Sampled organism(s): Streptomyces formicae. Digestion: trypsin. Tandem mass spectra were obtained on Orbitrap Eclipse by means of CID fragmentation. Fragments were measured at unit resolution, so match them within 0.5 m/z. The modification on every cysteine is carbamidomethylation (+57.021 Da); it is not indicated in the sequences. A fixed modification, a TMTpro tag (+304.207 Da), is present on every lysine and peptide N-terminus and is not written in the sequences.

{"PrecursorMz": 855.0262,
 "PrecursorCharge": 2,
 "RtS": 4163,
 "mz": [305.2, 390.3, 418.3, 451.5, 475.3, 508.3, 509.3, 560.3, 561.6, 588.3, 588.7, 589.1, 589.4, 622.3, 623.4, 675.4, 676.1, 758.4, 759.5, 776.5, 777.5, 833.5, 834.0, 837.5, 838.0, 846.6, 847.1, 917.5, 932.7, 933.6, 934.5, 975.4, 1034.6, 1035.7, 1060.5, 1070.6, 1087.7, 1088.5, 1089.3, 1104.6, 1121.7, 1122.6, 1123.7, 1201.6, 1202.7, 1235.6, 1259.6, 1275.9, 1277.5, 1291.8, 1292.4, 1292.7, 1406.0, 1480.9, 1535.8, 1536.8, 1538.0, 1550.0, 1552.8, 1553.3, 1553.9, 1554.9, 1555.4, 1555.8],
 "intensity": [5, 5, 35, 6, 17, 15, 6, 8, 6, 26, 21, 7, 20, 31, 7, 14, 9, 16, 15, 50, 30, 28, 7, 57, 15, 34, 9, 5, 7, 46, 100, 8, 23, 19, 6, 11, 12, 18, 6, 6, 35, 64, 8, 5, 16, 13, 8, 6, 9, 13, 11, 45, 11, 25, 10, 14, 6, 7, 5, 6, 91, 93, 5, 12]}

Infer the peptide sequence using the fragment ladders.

Precursor: m/z 855.0262; charge: 2+; neutral mass: 1708.038 Da.

Series: y; read from: C-terminus; start: water plus a proton (19.018):
y1 451.5: +432.5 = K(+304.21)
y2 508.3: +56.8 = G
y3 622.3: +114.0 = N
y ion 933.6: +311.3 = an open gap
y ion 1034.6: +101.0 = T
y ion 1121.7: +87.1 = S
y ion 1291.8: +170.1 = a gap (could be A + V, or G + L/I, in either order)
Step from the final y ion to the whole peptide (MH+): 417.2 = L/I with the terminal +304.21

b ladder, starting at 1.007 for a proton, read from the N-terminus:
b1 418.3: +417.3 = L/I with the terminal +304.21
b2 475.3: +57.0 = G
b3 588.3: +113.0 = L/I
b4 675.4: +87.1 = S
b5 776.5: +101.1 = T
b ion 1087.7: +311.2 = an open gap
b ion 1201.6: +113.9 = N
Delta (MH+ - H2O - last b): 489.4 = a gap (could be G + K(+304.21), in either order)

Combined: LGLST<gap 311.2>NGK. These steps give only the mass of each gap. Read L as L or I.

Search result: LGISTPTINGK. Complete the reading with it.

The gap of 311.2 is PTI, calculated 311.185.
The whole peptide comes to 1708.038 Da, against 1708.038 measured.

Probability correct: 99%
Explained peaks:
451.5 y1
508.3 y2
622.3 y3
933.6 y6
1034.6 y7
1121.7 y8
1291.8 y10
418.3 b1
475.3 b2
588.3 b3
675.4 b4
776.5 b5
1087.7 b8
1201.6 b9
1104.6 y8-NH3
758.4 b5-H2O
390.3 a1
560.3 a3
509.3 y2 isotope
623.4 y3 isotope
777.5 b5 isotope
1035.7 y7 isotope